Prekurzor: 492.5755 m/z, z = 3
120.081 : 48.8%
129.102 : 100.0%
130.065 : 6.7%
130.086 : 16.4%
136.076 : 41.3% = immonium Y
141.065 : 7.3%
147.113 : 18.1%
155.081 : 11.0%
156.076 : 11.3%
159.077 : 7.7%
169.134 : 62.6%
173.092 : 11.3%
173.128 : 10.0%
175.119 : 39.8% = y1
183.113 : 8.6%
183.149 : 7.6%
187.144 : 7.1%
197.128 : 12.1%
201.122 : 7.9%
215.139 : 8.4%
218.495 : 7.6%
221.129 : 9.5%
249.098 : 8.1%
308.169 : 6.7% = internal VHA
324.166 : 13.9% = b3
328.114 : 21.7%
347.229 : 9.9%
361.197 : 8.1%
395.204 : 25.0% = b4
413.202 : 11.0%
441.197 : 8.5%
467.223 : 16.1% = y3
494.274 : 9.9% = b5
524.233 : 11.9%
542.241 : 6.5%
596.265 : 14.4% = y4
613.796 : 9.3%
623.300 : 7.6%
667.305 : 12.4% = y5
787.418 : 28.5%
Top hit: SVHAVVSEAEYER (99%)
Error: -0.4 ppm
Intensity explained: 26%
Observed mass: 1474.705 Da

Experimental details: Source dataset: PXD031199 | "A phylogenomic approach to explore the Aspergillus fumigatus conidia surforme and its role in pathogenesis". Sample details: material: conidial surface peptides (trypsin shaving); medium: potato dextrose agar. The digesting enzyme was trypsin. Spectra were acquired on Q Exactive HF.